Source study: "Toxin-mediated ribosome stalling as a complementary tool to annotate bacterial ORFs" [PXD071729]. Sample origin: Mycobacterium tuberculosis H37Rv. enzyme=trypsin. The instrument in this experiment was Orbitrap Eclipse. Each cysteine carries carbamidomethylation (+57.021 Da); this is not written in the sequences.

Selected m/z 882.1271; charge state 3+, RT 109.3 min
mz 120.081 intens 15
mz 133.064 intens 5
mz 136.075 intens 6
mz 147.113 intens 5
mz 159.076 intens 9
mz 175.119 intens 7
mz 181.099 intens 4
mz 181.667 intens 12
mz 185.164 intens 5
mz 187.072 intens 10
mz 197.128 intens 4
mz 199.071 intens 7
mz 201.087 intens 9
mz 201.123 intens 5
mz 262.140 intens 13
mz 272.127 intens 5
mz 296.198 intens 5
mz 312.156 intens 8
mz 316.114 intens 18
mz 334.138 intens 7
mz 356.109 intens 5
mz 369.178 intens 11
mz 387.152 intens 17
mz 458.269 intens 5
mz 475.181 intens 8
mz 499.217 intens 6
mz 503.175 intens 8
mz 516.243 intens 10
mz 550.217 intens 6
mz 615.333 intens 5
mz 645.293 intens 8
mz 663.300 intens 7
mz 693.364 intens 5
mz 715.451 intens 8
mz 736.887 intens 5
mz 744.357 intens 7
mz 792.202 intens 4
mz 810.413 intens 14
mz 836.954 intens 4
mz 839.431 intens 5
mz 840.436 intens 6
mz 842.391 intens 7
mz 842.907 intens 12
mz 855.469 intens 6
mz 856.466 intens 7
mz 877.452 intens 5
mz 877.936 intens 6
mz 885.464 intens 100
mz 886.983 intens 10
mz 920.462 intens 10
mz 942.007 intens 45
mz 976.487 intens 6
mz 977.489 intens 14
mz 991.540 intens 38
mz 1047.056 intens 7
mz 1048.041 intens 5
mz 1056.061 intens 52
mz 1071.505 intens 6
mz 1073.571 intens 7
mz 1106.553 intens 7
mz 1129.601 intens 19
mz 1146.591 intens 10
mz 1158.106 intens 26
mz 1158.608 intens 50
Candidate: ESLGFEVLPLSGGERPPFEVLSER (very likely, 90%)
Precursor mass error: +1.9 ppm; Matched intensity: 61%; Bonds covered: 10 of 23; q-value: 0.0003; Protein match: Phosphatidylinositol mannoside acyltransferase (patA, P9WMB5); Protein's organism: Mycobacterium tuberculosis; Precursor neutral mass: 2643.359 Da
What each peak is: 120.08 [immonium F], 159.08 [internal GE-CO], 175.12 [y1], 187.07 [internal GE], 199.07 [b2-H2O], 201.12 [internal SL], 312.16 [b3-H2O], 334.14 [internal GFE], 369.18 [b4-H2O], 516.24 [b5-H2O], 615.33 [y10^2], 645.29 [b6-H2O], 663.30 [b6], 736.89 [y13^2], 744.36 [b7-H2O], 885.46 [y16^2], 942.01 [y17^2], 991.54 [y18^2], 1047.06 [y19-H2O^2], 1056.06 [y19^2], 1073.57 [y9], 1129.60 [y20^2], 1158.11 [y21^2], 1158.61 [y21^2 M+1]